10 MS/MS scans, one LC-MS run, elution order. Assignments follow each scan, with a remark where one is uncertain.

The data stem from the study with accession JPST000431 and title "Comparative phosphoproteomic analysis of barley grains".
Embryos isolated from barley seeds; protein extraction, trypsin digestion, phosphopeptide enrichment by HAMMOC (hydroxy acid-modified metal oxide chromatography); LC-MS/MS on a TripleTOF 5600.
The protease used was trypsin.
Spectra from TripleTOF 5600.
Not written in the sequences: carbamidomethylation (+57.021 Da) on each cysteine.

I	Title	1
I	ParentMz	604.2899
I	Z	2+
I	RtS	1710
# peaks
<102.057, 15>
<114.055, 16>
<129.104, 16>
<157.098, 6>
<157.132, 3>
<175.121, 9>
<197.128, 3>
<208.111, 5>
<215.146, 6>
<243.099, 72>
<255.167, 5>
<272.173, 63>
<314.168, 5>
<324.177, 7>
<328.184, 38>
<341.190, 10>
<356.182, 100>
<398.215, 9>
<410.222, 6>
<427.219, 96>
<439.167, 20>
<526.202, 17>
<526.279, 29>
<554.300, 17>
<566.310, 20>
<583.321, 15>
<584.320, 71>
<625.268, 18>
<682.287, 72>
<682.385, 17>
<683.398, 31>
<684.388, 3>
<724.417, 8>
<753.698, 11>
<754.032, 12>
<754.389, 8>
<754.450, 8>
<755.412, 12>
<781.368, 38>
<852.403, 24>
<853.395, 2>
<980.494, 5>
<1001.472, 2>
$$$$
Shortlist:
  (+42.01)-AEIAVGVSS(+79.97)PR	almost certain
Elemental formula: C48H83N14O20P; Error: +0.6 ppm; Bond coverage: 10 of 10; Residues whose order the peaks leave open: none
What each peak is: 175.121 = y1; 272.173 = y2; 439.167 = y3; 526.202 = y4; 625.268 = y5; 682.287 = y6; 781.368 = y7; 852.403 = y8; 114.055 = b1; 243.099 = b2; 356.182 = b3; 427.219 = b4; 526.279 = b5; 682.385 = b7; 341.190 = y3-H3PO4; 584.320 = y6-H3PO4; 328.184 = a3; 129.104 = internal VG-CO; 157.098 = internal VG; 102.057 = imm(E)

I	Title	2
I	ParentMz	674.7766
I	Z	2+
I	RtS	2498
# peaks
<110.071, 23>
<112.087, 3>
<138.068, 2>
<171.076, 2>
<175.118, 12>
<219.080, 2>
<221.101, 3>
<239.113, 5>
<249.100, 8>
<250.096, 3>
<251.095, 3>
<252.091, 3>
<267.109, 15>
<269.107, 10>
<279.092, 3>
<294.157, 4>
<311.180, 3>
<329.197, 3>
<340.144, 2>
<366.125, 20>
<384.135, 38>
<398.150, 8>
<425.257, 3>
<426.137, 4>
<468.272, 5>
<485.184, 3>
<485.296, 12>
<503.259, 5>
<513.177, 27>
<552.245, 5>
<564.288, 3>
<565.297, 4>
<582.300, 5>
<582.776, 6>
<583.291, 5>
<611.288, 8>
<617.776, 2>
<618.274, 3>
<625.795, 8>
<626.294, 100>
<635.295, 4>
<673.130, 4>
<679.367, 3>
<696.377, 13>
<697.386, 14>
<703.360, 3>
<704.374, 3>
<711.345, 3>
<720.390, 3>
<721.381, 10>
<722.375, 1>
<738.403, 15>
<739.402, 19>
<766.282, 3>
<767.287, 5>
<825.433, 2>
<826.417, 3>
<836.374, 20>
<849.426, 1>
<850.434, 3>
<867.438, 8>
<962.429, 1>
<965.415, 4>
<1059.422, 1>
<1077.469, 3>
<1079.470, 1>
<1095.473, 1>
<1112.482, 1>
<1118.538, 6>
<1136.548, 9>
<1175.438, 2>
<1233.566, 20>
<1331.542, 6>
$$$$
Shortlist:
  DMHEPSS(+79.97)PGRR	more likely than not
  DMHEPS(+79.97)SPGRR	less likely
The peaks do not settle the modification site.
What each peak is for the first candidate: 175.118 = y1; 485.296 = y4; 836.374 = y7; 965.415 = y8; 384.135 = b3; 513.177 = b4; 468.272 = y4-NH3; 738.403 = y7-H3PO4; 867.438 = y8-H3PO4; 366.125 = b3-H2O; 766.282 = b7-H3PO4; 219.080 = a2; 485.184 = a4; 625.795 = p-H3PO4^2; 311.180 = internal PGR; 398.150 = internal MHE; 110.071 = imm(H); 112.087 = imm(R-NH3)

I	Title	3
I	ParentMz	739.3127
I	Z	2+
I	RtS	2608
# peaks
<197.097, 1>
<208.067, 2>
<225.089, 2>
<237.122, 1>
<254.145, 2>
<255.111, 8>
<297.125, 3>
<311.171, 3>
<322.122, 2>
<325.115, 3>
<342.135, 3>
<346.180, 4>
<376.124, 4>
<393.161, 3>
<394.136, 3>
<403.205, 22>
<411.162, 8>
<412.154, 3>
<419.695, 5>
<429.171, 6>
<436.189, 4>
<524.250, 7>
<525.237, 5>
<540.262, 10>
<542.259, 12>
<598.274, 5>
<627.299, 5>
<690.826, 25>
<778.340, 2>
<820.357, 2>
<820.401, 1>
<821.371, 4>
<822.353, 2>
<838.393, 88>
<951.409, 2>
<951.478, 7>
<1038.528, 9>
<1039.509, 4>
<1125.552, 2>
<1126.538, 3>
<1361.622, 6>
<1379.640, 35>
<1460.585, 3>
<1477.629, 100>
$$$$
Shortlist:
  ANS(+79.97)SSLPNSHGGGGR	highly likely
  ANSS(+79.97)SLPNSHGGGGR	less likely
  ANSSS(+79.97)LPNSHGGGGR	less likely
The peaks do not settle the modification site.
Elemental formula: C54H89N22O25P; Error: +0.1 ppm; Bond coverage: 7 of 14; Residues whose order the peaks leave open: A1-S3, P7-N8, G12-R15
What each peak is for the first candidate: 346.180 = y4; 403.205 = y5; 540.262 = y6; 627.299 = y7; 838.393 = y9; 419.695 = y9^2; 951.478 = y10; 1125.552 = y12; 821.371 = y9-NH3; 255.111 = b3-H3PO4; 342.135 = b4-H3PO4; 429.171 = b5-H3PO4; 542.259 = b6-H3PO4; 1477.629 = p

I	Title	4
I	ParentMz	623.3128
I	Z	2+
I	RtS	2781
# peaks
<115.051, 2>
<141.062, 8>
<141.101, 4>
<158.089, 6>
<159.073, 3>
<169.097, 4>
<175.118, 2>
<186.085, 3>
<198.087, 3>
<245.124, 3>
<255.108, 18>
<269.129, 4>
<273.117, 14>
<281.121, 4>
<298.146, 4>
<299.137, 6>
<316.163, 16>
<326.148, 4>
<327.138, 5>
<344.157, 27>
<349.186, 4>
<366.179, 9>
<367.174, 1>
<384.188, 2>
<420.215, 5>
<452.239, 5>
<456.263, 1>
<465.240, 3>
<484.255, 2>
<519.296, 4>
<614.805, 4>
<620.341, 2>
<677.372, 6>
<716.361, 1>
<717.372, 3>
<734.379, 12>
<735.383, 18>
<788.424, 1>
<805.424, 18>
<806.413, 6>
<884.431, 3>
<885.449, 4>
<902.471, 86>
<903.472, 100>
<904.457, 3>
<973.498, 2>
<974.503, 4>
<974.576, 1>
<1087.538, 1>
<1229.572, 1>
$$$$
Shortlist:
  GTNAPAGGTVASSR	almost certain
Elemental formula: C49H84N18O20; Error: +0.1 ppm; Bond coverage: 10 of 13; Residues whose order the peaks leave open: G1-T2
What each peak is: 175.118 = y1; 349.186 = y3; 420.215 = y4; 519.296 = y5; 620.341 = y6; 734.379 = y8; 805.424 = y9; 902.471 = y10; 973.498 = y11; 1087.538 = y12; 273.117 = b3; 344.157 = b4; 716.361 = y8-H2O; 885.449 = y10-NH3; 255.108 = b3-H2O; 326.148 = b4-H2O; 245.124 = a3; 316.163 = a4; 614.805 = p-NH3^2; 115.051 = internal GG; 141.101 = internal AP-CO; 169.097 = internal AP; 186.085 = internal NA; 384.188 = internal TNAP

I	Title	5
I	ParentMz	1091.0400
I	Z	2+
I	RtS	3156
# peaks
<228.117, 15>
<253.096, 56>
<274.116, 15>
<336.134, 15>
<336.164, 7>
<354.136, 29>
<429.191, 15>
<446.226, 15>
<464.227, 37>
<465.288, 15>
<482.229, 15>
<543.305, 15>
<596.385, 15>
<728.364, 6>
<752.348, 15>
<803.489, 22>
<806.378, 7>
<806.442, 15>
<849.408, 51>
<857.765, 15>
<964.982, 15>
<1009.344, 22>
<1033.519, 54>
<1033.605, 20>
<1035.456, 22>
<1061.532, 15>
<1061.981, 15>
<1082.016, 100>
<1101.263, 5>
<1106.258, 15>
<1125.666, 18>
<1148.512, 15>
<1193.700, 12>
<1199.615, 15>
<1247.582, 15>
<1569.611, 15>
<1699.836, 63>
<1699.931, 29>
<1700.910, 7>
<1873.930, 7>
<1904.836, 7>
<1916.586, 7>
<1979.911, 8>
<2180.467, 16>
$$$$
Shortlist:
  DHTKPVQQVLADMTNGGVDR	highly likely
Elemental formula: C90H149N29O32S; Error: +0.5 ppm; Bond coverage: 9 of 19; Residues whose order the peaks leave open: P5-V6, A11-G16, G17-R20
What each peak is: 446.226 = y4; 1035.456 = y10; 1148.512 = y11; 1247.582 = y12; 752.348 = y14^2; 1699.836 = y16; 964.982 = y18^2; 1033.519 = y19^2; 253.096 = b2; 354.136 = b3; 482.229 = b4; 336.134 = b3-H2O; 464.227 = b4-H2O; 1873.930 = b18-H2O; 1082.016 = p-H2O^2

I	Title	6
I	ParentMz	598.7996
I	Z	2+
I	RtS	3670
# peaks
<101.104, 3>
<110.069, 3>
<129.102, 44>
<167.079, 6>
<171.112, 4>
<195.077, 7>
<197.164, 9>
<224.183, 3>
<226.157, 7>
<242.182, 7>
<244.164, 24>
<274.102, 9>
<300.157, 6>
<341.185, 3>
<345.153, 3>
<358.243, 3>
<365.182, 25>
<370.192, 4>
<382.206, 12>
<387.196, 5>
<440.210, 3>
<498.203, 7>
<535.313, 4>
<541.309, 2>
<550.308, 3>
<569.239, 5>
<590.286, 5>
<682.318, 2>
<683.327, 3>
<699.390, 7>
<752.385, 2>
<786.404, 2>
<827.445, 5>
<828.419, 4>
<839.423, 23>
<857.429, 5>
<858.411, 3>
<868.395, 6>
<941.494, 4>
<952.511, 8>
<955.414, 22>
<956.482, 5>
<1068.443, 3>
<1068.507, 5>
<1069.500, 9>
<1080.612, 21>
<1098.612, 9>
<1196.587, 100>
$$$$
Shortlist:
  KISGELASS(+79.97)PK	more likely than not
  KISGELAS(+79.97)SPK	less likely
The peaks do not settle the modification site.
What each peak is for the first candidate: 244.164 = y2; 498.203 = y4; 569.239 = y5; 682.318 = y6; 868.395 = y8; 955.414 = y9; 1068.507 = y10; 242.182 = b2; 699.390 = b7; 129.102 = y1-H2O; 226.157 = y2-H2O; 857.429 = y9-H3PO4; 952.511 = b10-H3PO4; 590.286 = p-NH3^2; 1196.587 = p; 274.102 = internal SGE; 300.157 = internal GEL

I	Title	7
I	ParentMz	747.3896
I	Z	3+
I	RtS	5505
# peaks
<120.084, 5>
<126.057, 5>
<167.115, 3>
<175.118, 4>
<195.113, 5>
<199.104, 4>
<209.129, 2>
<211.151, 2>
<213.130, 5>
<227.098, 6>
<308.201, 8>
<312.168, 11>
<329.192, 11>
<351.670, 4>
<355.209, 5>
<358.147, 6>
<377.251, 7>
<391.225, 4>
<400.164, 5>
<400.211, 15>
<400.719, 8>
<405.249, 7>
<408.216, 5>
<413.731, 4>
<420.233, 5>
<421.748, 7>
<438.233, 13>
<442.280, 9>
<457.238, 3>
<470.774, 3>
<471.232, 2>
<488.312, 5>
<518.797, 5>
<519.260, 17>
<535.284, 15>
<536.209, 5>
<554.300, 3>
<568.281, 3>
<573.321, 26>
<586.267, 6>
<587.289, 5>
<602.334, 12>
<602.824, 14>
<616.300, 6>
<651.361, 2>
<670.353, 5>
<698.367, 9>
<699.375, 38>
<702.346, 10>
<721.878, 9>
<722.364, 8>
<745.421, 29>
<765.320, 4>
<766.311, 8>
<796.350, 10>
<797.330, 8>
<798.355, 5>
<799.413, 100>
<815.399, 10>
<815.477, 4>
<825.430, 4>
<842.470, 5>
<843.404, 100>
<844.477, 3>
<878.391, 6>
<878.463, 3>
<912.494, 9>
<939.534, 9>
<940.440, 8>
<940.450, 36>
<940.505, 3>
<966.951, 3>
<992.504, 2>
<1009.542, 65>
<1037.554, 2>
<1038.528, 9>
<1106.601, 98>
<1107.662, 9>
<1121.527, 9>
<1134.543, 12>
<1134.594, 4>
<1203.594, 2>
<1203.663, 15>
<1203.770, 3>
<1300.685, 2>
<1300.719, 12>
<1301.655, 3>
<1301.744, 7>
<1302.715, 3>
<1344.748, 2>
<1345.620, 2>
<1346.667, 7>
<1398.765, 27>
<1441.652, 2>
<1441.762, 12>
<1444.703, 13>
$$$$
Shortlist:
  KEPT(+79.97)PPLPPPPPLPEMIPGR	almost certain
Elemental formula: C101H163N24O29PS; Error: -0.3 ppm; Bond coverage: 12 of 19; Residues whose order the peaks leave open: K1-T4, P5-L7, P14-E15, P18-G19
What each peak is: 175.118 = y1; 329.192 = y3; 442.280 = y4; 573.321 = y5; 799.413 = y7; 400.211 = y7^2; 912.494 = y8; 1009.542 = y9; 1106.601 = y10; 1203.663 = y11; 602.334 = y11^2; 1300.719 = y12; 699.375 = y13^2; 536.209 = b4; 843.404 = b7; 940.450 = b8; 519.260 = b9^2; 1134.543 = b10; 616.300 = b11^2; 1441.762 = b13; 312.168 = y3-NH3; 213.130 = y4-NH3^2; 992.504 = y9-NH3; 844.477 = y16-NH3^2; 438.233 = b4-H3PO4; 535.284 = b5-H3PO4; 745.421 = b7-H3PO4; 842.470 = b8-H3PO4; 421.748 = b8-H3PO4^2; 939.534 = b9-H3PO4; 518.797 = b10-H3PO4^2; 825.430 = b15-H2O^2; 195.113 = internal PP; 405.249 = internal PPLP; 568.281 = internal PLPEM; 586.267 = internal PT(+79.97)PPL

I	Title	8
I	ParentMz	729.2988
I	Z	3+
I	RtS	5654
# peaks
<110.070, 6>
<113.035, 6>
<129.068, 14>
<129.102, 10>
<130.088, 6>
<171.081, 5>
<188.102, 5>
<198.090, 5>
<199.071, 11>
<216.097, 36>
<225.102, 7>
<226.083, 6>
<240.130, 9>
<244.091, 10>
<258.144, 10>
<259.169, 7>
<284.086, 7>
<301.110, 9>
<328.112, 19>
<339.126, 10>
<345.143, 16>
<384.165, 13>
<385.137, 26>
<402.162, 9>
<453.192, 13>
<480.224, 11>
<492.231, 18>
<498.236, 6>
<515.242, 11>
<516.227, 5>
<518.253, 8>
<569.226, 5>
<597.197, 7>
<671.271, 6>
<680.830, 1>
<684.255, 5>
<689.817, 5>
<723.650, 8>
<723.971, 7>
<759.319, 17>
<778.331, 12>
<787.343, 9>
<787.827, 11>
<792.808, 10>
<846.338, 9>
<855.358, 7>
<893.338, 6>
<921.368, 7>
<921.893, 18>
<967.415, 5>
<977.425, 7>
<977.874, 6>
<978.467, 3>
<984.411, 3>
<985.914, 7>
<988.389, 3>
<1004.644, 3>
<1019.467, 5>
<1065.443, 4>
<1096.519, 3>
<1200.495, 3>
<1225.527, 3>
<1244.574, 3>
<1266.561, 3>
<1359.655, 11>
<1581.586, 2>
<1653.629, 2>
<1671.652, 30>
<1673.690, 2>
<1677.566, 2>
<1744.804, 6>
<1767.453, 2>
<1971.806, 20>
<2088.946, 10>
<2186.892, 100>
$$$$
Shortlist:
  TNEGLSGADSHEITS(+79.97)DSEEK	about even
  TNEGLSGADSHEIT(+79.97)SDSEEK	about even
The peaks do not settle the modification site.
What each peak is for the first candidate: 492.231 = y4; 988.389 = y8; 671.271 = y11^2; 792.808 = y14^2; 1671.652 = y15; 921.368 = y17^2; 985.914 = y18^2; 216.097 = b2; 345.143 = b3; 402.162 = b4; 515.242 = b5; 129.102 = y1-H2O; 130.088 = y1-NH3; 258.144 = y2-H2O; 1019.467 = y9-H3PO4; 1653.629 = y15-H2O; 787.343 = y15-H3PO4^2; 198.090 = b2-H2O; 199.071 = b2-NH3; 328.112 = b3-NH3; 385.137 = b4-NH3; 188.102 = a2; 244.091 = internal GAD; 110.070 = imm(H)

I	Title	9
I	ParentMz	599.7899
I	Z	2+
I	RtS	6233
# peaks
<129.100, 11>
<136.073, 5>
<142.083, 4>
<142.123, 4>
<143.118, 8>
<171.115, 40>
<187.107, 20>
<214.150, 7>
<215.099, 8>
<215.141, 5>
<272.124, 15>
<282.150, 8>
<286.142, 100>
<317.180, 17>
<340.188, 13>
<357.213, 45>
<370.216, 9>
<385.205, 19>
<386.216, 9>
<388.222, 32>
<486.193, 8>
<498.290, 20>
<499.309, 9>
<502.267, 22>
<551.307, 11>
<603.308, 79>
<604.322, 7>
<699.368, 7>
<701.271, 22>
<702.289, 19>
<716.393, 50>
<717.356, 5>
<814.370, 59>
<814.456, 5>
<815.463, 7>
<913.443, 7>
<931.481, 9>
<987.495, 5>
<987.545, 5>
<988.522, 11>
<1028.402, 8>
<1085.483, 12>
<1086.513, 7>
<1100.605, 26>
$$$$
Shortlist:
  LGDVLTNAST(+79.97)K	more likely than not
  LGDVLTNAS(+79.97)TK	less likely
The peaks do not settle the modification site.
What each peak is for the first candidate: 486.193 = y4; 814.370 = y7; 913.443 = y8; 1085.483 = y10; 171.115 = b2; 286.142 = b3; 385.205 = b4; 498.290 = b5; 129.100 = y1-H2O; 317.180 = y3-H3PO4; 388.222 = y4-H3PO4; 502.267 = y5-H3PO4; 603.308 = y6-H3PO4; 716.393 = y7-H3PO4; 815.463 = y8-H3PO4; 987.495 = y10-H3PO4; 143.118 = a2; 357.213 = a4; 272.124 = internal GDV

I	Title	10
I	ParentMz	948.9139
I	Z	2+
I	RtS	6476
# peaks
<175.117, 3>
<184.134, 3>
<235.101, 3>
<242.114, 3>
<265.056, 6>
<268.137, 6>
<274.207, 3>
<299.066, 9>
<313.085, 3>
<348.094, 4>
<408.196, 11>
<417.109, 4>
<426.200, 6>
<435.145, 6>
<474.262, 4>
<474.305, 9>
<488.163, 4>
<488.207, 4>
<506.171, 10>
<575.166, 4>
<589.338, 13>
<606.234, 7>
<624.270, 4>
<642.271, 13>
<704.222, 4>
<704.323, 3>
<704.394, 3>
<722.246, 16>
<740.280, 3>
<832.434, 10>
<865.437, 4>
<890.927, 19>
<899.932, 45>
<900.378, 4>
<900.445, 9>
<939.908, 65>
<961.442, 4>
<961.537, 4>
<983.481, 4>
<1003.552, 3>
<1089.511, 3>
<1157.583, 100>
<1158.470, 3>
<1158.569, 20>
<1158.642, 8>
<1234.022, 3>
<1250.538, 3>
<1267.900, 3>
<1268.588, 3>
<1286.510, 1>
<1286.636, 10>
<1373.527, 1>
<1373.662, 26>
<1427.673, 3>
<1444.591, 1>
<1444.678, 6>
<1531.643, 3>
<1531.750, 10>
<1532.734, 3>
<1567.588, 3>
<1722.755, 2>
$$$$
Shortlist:
  S(+79.97)PTSASEPVEQDDTVVR	almost certain
Elemental formula: C74H122N21O35P; Error: -0.9 ppm; Bond coverage: 10 of 16; Residues whose order the peaks leave open: S1-P2, P8-V9, E10-D12, T14-V16
What each peak is: 175.117 = y1; 474.305 = y4; 589.338 = y5; 961.442 = y8; 1157.583 = y10; 1286.636 = y11; 1373.662 = y12; 1444.678 = y13; 1531.750 = y14; 265.056 = b2; 1268.588 = y11-H2O; 1427.673 = y13-NH3; 348.094 = b3-H2O; 426.200 = b5-H3PO4; 506.171 = b5-H2O; 642.271 = b7-H3PO4; 722.246 = b7-H2O; 899.932 = p-H3PO4^2; 939.908 = p-H2O^2; 488.163 = internal EQDD